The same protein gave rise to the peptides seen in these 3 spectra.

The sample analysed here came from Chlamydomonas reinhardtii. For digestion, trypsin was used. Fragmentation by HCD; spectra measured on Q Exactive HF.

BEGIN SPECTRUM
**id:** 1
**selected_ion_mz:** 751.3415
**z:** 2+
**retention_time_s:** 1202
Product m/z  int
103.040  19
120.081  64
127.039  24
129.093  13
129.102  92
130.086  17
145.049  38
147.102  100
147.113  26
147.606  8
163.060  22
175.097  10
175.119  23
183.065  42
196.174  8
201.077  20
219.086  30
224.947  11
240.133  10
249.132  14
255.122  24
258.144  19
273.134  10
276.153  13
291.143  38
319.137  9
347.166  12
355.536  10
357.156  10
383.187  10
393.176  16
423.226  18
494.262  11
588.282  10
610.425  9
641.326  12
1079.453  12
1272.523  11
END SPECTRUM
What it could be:
1. KTNQDNC[Carbamidomethyl]FAFEK	very strong, 99%
Interpreted peaks:
- y1-H2O, 129.10
- imm F, 120.08
- y1, 147.11
- y2-H2O, 258.14
- y3, 423.23
- y1-NH3, 130.09
- y2, 276.15
- y5, 641.33
- b9, 1079.45
- y4, 494.26
- y10, 1272.52

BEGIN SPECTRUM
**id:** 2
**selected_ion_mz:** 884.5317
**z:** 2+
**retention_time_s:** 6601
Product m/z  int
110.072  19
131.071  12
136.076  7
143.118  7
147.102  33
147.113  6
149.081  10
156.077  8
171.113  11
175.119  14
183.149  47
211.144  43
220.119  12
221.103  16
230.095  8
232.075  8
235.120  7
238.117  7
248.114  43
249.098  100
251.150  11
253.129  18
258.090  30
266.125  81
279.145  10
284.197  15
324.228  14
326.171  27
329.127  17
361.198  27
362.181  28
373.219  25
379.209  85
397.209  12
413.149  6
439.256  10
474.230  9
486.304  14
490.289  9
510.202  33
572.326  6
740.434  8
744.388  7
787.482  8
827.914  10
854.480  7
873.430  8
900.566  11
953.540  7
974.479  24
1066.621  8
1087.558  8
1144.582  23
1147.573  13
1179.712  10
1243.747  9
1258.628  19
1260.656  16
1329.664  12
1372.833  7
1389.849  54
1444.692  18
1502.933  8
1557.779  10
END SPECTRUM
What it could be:
1. QHLPIILVNHLTLEK	very strong, 99%
Interpreted peaks:
- b2-NH3, 249.10
- b3, 379.21
- b2, 266.13
- y12, 1389.85
- b2-H2O, 248.11
- b3-NH3, 362.18
- b3-H2O, 361.20
- imm H, 110.07
- int(HL), 251.15
- y10, 1179.71
- y4, 490.29
- y6, 740.43
- y9, 1066.62
- y13, 1502.93
- y7, 854.48
- y8, 953.54
- y12-NH3, 1372.83
- b5-NH3, 572.33
- y1, 147.11
Likely also present: LPLDANGLTEEELPTR, charge 2, m/z 884.47; its peaks: y1 175.12, b2 211.14, b3 324.23, y3 373.22, b4 439.26, y4 486.30, y6 744.39, y7 873.43, y8 974.48, y9 1087.56, y10 1144.58, y11 1258.63, y12 1329.66, y13 1444.69, y14 1557.78

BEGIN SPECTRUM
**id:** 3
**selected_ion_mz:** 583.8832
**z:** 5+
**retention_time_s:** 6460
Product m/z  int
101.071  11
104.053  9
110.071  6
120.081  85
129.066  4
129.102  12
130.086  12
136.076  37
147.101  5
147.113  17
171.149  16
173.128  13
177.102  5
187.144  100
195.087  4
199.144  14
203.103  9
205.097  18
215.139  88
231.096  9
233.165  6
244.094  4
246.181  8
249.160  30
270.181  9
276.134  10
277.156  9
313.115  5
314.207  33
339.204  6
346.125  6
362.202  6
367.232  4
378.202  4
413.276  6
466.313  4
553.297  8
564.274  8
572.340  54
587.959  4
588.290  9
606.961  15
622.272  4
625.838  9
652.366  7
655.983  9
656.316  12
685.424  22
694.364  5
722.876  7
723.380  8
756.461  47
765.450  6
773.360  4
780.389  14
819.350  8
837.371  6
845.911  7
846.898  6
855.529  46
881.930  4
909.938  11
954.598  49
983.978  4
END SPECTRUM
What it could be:
1. YITEDQSLFGAMDGHGPHGHLVSGYVK	very strong, 99%
Interpreted peaks:
- imm F, 120.08
- imm Y, 136.08
- a2, 249.16
- y1, 147.11
- y18^3+, 606.96
- y15^2+, 780.39
- y1-H2O, 129.10
- y19^3+ M+1, 656.32
- y1-NH3, 130.09
- imm Q, 101.07
- y18^2+, 909.94
- int(FGA), 276.13
- y19^3+, 655.98
- imm M, 104.05
- b2, 277.16
- y12^2+, 625.84
- b7-H2O, 819.35
- y2, 246.18
- y16^3+, 564.27
- y14^2+ M+1, 723.38
- y5, 553.30
- y16^2+, 845.91
- y14^2+, 722.88
- y6, 652.37
- int(TED), 346.13
- imm H, 110.07
- y7, 765.45
- y13^2+, 694.36
- b5, 622.27
- b3, 378.20
- y17^3+, 587.96
Likely also present: TIVVALPIQSK, charge 2, m/z 584.87; its peaks: b2 215.14, b3 314.21, y3 362.20, b4 413.28, y5 572.34, y6 685.42, y7 756.46, y8 855.53, y9 954.60

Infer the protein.
PPM-type phosphatase domain-containing protein (CHLRE_01g030200v5, A8HQG8).

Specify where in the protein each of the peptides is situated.
KTNQDNCFAFEK (161-172), YITEDQSLFGAMDGHGPHGHLVSGYVK (173-199), QHLPIILVNHLTLEK (200-214).

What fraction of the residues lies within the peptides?
A total of 54 of 424 residues (13%).